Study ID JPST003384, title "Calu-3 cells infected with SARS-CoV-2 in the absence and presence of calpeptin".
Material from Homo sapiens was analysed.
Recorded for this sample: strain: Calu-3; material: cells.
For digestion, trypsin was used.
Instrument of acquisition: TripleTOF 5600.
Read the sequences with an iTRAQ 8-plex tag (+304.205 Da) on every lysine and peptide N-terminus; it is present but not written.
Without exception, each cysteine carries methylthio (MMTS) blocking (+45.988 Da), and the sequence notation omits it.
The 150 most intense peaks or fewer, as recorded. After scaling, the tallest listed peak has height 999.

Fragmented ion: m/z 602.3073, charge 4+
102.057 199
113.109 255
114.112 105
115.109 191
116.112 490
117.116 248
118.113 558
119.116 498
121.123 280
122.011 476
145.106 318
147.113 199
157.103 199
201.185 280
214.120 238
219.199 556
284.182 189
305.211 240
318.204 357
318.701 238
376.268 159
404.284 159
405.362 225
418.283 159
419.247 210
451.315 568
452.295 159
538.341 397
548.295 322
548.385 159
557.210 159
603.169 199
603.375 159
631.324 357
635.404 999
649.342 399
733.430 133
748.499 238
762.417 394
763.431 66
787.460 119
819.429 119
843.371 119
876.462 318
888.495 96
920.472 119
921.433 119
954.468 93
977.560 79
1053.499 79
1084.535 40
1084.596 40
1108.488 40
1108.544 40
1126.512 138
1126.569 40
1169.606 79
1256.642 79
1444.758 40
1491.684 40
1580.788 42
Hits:
1. NETLGGTCLNVGCIPSK: almost certain
Error: -1.5 ppm
Share of listed intensity explained: 58%
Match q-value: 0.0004
Protein: Dihydrolipoyl dehydrogenase, mitochondrial (DLD, P09622)
Explained peaks: 451.315 y(1); 538.341 y(2); 635.404 y(3); 318.204 y(3)++; 748.499 y(4); 419.247 b(1); 548.295 b(2); 649.342 b(3); 762.417 b(4); 876.462 b(6); 1126.512 b(8); 921.433 y(15)-NH3++; 631.324 b(3)-H2O; 1108.488 b(8)-H2O; 214.120 int NV; 305.211 cleaved tag; 113.109 tag reporter; 114.112 tag reporter; 115.109 tag reporter; 116.112 tag reporter; 117.116 tag reporter; 118.113 tag reporter; 119.116 tag reporter; 121.123 tag reporter